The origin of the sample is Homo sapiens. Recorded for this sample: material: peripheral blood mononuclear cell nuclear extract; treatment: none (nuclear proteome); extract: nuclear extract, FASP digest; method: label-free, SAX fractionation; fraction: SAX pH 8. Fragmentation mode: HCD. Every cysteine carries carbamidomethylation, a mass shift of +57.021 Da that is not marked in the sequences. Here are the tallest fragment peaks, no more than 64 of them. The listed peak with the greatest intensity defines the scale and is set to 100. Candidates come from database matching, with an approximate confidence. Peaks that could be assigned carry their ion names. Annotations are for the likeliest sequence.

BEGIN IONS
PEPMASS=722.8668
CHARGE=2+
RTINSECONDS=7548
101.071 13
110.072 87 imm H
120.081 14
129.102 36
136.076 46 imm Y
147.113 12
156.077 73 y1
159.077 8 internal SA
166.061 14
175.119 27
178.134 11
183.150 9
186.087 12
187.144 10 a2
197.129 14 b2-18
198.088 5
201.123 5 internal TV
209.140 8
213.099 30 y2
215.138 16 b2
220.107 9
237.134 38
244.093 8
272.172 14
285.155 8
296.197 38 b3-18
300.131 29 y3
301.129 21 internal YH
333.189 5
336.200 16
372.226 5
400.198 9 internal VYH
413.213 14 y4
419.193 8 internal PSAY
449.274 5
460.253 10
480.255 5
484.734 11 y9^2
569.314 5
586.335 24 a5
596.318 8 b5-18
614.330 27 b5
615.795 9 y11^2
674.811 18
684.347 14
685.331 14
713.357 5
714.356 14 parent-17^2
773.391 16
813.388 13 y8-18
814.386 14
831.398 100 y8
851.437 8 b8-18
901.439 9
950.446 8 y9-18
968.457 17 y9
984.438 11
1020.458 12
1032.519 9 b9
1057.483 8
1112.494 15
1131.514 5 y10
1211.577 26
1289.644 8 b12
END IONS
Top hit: LTVYHPSAYLSGH [0.99]
Explained intensity: 60% | Observed mass: 1443.719 Da